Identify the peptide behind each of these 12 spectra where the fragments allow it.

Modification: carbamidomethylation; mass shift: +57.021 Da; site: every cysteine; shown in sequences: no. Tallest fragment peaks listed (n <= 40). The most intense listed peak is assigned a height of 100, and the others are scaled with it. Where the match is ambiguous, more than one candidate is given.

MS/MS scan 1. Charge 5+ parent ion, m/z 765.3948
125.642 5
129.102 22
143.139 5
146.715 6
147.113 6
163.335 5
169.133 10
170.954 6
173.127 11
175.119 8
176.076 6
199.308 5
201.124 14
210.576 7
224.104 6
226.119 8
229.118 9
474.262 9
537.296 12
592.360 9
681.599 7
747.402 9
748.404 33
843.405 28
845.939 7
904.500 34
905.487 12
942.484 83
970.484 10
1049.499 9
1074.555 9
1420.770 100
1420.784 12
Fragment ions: y1-H2O at 129.10, y1 at 147.11, a2 at 201.12, PQ internal at 226.12, b2 at 229.12, y14^3+ at 474.26, b7 at 843.41, y9 at 904.50, b8 at 942.48, y14 at 1420.77
Rank 1: VEEKVEEVPEKPQPAPVEESTAPSGFKPVNYAAAAK (tentative)

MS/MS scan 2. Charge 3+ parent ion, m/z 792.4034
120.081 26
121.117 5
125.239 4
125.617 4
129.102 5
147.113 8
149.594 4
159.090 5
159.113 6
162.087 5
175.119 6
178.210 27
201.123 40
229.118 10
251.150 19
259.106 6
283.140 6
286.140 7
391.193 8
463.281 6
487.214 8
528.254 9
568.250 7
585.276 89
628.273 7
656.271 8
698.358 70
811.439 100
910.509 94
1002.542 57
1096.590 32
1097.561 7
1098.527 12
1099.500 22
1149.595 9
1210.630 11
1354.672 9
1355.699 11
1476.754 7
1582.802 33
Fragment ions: nothing assigned
Rank 1: no peptide assigned

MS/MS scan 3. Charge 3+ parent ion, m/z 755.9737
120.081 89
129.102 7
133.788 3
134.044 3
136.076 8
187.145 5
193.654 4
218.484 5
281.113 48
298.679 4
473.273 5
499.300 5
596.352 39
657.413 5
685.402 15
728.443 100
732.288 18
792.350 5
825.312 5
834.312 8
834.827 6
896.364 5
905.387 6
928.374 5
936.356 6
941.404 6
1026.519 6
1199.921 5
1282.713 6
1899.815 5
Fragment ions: imm F at 120.08, y1 at 134.04, y2 at 281.11, b12^2+ at 732.29, b14-H2O^2+ at 825.31, b14^2+ at 834.31, b16^2+ at 936.36
Rank 1: KEEKEEEESDDDM[Oxidation]GFGLFD isolated at M+1 (fairly confident)

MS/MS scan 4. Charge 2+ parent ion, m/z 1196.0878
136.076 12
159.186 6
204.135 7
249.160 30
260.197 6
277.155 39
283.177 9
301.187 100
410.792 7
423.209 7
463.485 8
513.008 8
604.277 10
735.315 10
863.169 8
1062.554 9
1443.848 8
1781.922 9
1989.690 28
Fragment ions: imm Y at 136.08, y2 at 204.14, a2 at 249.16, b2 at 277.16, y3-H2O at 283.18, y3 at 301.19, PGTNYA internal at 604.28
Rank 1: YLVPGTNYAMYNDLGVYGVPGK (tentative)

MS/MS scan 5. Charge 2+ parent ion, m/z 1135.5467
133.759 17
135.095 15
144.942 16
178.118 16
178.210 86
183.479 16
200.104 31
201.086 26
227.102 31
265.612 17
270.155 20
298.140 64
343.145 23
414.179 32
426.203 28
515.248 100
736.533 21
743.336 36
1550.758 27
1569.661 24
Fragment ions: nothing assigned
Rank 1: no peptide assigned

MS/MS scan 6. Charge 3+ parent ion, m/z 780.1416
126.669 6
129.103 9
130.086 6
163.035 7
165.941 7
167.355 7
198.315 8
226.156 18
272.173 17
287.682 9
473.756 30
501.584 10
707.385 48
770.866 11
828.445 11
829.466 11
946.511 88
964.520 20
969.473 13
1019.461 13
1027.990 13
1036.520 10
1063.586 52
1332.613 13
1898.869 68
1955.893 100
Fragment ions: nothing assigned
Rank 1: unknown

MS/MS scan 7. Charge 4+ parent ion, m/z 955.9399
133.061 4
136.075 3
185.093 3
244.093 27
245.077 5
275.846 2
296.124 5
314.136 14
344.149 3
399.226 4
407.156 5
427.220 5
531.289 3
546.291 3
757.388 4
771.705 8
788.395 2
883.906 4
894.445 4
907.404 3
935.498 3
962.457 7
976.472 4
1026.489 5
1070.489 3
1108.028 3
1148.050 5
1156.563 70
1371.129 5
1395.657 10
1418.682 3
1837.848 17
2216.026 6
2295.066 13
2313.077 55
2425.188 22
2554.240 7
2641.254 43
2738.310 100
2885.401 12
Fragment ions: imm Y at 136.08, PS internal at 185.09, b2 at 244.09, DE internal at 245.08, PSE-H2O internal at 296.12, PSE internal at 314.14, b3 at 407.16, PSEL internal at 427.22, y5 at 531.29, PYTIA internal at 546.29, y7 at 757.39, y15^2+ at 883.91, y8 at 894.45, y25^3+ at 962.46, y18^2+ at 1026.49, y19^2+ at 1108.03, y20-NH3^2+ at 1148.05, y20^2+ at 1156.56, y16 at 1837.85, y20-NH3 at 2295.07, y21 at 2425.19, y22 at 2554.24, y23 at 2641.25, y24 at 2738.31, y25 at 2885.40
Rank 1: DQYWDEVFPSELPYTIATENNREEHPEPSTAR (fairly confident)

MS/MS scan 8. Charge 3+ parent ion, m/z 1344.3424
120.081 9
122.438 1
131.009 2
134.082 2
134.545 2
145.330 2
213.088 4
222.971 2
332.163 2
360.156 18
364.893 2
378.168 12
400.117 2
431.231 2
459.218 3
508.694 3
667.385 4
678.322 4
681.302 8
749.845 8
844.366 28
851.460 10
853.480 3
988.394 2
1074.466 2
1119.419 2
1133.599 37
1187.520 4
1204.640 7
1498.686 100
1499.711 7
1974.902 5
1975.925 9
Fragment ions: nothing assigned
Rank 1: unassigned

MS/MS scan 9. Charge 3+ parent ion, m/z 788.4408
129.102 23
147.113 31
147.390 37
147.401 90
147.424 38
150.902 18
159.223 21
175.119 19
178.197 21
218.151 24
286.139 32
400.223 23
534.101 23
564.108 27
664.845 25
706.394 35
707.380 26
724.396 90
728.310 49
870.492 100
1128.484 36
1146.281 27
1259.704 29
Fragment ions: nothing assigned
Rank 1: none found

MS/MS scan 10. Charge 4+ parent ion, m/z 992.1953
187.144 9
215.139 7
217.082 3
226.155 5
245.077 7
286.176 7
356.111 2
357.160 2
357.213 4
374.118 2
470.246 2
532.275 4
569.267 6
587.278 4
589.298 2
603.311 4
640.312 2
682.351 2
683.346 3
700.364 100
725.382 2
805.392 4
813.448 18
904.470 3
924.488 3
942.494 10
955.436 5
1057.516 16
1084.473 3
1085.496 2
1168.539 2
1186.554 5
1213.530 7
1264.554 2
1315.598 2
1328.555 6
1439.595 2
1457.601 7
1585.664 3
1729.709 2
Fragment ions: a2 at 187.14, b2 at 215.14, ES internal at 217.08, PK internal at 226.16, ED internal at 245.08, b3 at 286.18, DEE-H2O internal at 356.11, b4 at 357.21, DEE internal at 374.12, b5-H2O at 470.25, y4 at 532.28, PARDE internal at 569.27, b6 at 589.30, y5 at 603.31, y6-H2O at 682.35, y6 at 700.36, b8-H2O at 805.39, y7 at 813.45, b9-H2O at 904.47, y8-H2O at 924.49, y8 at 942.49, y9 at 1057.52, y10-H2O at 1168.54, y10 at 1186.55, y11 at 1315.60
Rank 1: TLAAMTSFVESDGEGAEPKPSVSEDDEEDELPARDEL (fairly confident)

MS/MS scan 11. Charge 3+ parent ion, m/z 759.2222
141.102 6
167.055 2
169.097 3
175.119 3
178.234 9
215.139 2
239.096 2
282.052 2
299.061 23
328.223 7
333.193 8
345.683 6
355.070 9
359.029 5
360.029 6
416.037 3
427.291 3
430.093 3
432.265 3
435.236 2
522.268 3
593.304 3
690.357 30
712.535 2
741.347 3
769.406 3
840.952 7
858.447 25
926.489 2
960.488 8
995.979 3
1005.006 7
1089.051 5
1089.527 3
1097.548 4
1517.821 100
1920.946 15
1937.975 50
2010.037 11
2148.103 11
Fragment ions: nothing assigned
Rank 1: unidentified

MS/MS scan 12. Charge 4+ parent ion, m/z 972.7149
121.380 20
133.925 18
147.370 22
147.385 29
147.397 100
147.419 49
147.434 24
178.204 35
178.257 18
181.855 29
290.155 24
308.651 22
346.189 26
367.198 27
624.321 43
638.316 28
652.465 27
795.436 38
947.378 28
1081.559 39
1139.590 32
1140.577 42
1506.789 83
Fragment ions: PPTA internal at 367.20, y5 at 624.32, y21^2+ at 1081.56, y10 at 1139.59, y14 at 1506.79
Rank 1: SGGSGETSDSAIATIGSTM[Oxidation]PPTATSTPGVNPFTGLPHSQR (tentative)

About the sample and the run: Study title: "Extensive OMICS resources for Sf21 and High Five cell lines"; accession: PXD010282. Organisms in this study: Spodoptera frugiperda and Trichoplusia ni. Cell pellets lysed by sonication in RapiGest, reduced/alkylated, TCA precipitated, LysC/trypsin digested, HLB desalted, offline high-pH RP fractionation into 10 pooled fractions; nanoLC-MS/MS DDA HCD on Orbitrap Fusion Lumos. The digestion used trypsin. Charge deconvolution was applied to those fragments whose charge was readable.